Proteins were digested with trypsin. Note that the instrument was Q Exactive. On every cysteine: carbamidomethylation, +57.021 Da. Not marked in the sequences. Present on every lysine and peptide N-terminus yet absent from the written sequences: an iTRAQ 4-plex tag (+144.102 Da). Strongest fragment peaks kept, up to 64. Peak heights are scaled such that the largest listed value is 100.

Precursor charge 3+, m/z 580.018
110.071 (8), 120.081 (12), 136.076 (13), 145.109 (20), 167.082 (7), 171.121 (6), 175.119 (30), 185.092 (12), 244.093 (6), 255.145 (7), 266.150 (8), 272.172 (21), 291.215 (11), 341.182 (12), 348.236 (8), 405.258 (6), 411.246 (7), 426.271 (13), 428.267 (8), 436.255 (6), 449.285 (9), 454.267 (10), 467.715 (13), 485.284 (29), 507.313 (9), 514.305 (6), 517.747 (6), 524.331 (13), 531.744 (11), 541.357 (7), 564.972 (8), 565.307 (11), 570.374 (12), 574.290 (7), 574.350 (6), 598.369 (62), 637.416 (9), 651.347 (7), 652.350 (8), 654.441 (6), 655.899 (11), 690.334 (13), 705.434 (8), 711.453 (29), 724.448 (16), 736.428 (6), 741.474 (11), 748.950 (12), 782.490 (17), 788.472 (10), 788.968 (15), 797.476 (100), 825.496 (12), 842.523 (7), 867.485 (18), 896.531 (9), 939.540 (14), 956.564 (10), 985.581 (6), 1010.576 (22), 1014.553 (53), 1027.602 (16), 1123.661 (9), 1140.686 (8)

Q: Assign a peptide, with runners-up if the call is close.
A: PSVGLIANTSLIRPR
Probability correct: 99%

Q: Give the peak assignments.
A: 175.119 -> y1 | 272.172 -> y2 | 541.357 -> y4 | 654.441 -> y5 | 741.474 -> y6 | 842.523 -> y7 | 956.564 -> y8 | 1027.602 -> y9 | 514.305 -> y9++ | 1140.686 -> y10 | 655.899 -> y12++ | 705.434 -> y13++ | 748.950 -> y14++ | 428.267 -> b3 | 485.284 -> b4 | 598.369 -> b5 | 711.453 -> b6 | 782.490 -> b7 | 896.531 -> b8 | 255.145 -> y2-NH3 | 411.246 -> y3-NH3 | 524.331 -> y4-NH3 | 637.416 -> y5-NH3 | 724.448 -> y6-NH3 | 825.496 -> y7-NH3 | 939.540 -> y8-NH3 | 1010.576 -> y9-NH3 | 1123.661 -> y10-NH3 | 570.374 -> a5 | 574.350 -> parent-NH3+++ | 145.109 -> whole tag

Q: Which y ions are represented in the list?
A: y1, y2, y4, y5, y6, y7, y8, y9, y10, y12, y13 and y14.

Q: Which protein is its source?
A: Monocarboxylate transporter 2 (Slc16a7, O70451), residues 297 to 311.

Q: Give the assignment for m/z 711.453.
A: That peak, m/z 711.453, is b6: the first 6 residues (PSVGLI), charge 1+.

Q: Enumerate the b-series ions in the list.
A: b3, b4, b5, b6, b7 and b8.